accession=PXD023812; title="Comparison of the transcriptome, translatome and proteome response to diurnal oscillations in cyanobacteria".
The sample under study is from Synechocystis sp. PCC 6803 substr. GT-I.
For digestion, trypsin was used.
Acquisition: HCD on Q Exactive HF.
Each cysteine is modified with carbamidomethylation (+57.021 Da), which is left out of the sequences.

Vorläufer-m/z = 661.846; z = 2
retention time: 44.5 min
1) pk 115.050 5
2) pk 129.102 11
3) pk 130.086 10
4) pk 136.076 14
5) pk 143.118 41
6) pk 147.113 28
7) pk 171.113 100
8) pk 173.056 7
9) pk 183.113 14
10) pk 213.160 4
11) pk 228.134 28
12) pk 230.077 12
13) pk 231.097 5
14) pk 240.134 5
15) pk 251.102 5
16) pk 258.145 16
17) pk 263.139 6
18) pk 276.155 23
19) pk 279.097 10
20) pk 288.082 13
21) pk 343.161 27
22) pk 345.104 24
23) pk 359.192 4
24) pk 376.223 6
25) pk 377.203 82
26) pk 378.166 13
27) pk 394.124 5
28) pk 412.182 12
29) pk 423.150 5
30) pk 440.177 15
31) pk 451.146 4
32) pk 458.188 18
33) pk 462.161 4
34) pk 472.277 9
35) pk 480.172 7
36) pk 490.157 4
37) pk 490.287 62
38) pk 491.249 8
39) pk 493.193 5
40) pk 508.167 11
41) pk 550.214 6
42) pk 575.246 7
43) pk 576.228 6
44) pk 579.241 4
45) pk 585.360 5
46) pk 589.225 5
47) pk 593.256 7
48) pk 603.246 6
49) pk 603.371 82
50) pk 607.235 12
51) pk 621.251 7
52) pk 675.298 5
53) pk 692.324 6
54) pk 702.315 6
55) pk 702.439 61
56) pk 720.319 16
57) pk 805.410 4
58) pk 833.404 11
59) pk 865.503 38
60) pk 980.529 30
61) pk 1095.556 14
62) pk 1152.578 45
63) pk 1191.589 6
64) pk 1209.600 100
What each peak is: {"147.113": "y1", "276.155": "y2", "377.203": "y3", "490.287": "y4", "603.371": "y5", "702.439": "y6", "865.503": "y7", "980.529": "y8", "1095.556": "y9", "1152.578": "y10", "1209.600": "y11", "171.113": "b2", "228.134": "b3", "343.161": "b4", "458.188": "b5", "621.251": "b6", "720.319": "b7", "833.404": "b8", "129.102": "y1-H2O", "130.086": "y1-NH3", "258.145": "y2-H2O", "359.192": "y3-H2O", "472.277": "y4-H2O", "585.360": "y5-H2O", "1191.589": "y11-H2O", "440.177": "b5-H2O", "603.246": "b6-H2O", "702.315": "b7-H2O", "143.118": "a2", "593.256": "a6", "692.324": "a7", "805.410": "a8", "115.050": "internal-GG", "173.056": "internal-GD", "213.160": "internal-VL", "230.077": "internal-GGD", "231.097": "internal-TE", "251.102": "internal-DY-CO", "263.139": "internal-YV", "279.097": "internal-DY", "288.082": "internal-GDD", "345.104": "internal-GGDD", "376.223": "internal-YVL", "378.166": "internal-DYV", "394.124": "internal-DDY", "451.146": "internal-GDDY", "491.249": "internal-DYVL", "493.193": "internal-DDYV", "136.076": "imm Y"}
Candidates:
#1 LGGDDYVLLTEK (99%)
Modifications: none
Explained intensity: 91%
Protein match: Co-chaperonin GroES (groES, Q05971)